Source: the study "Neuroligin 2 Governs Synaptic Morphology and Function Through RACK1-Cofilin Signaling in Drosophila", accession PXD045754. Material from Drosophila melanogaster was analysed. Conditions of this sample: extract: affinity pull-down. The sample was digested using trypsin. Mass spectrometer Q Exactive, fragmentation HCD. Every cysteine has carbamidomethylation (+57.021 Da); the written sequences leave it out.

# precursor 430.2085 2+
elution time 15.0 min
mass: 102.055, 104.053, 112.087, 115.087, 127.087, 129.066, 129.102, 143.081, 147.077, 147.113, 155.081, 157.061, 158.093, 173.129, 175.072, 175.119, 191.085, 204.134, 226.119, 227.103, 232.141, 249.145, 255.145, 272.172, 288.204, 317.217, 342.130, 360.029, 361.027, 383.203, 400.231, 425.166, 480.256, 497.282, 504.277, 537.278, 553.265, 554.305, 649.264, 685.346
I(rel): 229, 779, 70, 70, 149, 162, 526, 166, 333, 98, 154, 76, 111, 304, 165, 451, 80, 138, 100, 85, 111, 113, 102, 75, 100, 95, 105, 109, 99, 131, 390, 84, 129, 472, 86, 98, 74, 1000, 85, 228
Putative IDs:
* SSMGPPQR - confident, 99%
Mods: none; Precursor mass error: +0.8 ppm; Matched intensity: 62%; Bonds covered: 5 of 7; Organism: Drosophila melanogaster; Measured neutral mass: 858.402 Da
Explained peaks: 104.053 M immonium, 112.087 R-NH3 immonium, 127.087 int GP-CO, 147.077 a2, 155.081 int GP, 157.061 b2-H2O, 158.093 y1-NH3, 175.072 b2, 175.119 y1, 226.119 int PQ, 249.145 y4++, 383.203 y3-NH3, 400.231 y3, 480.256 y4-NH3, 497.282 y4, 537.278 y5-NH3, 554.305 y5, 685.346 y6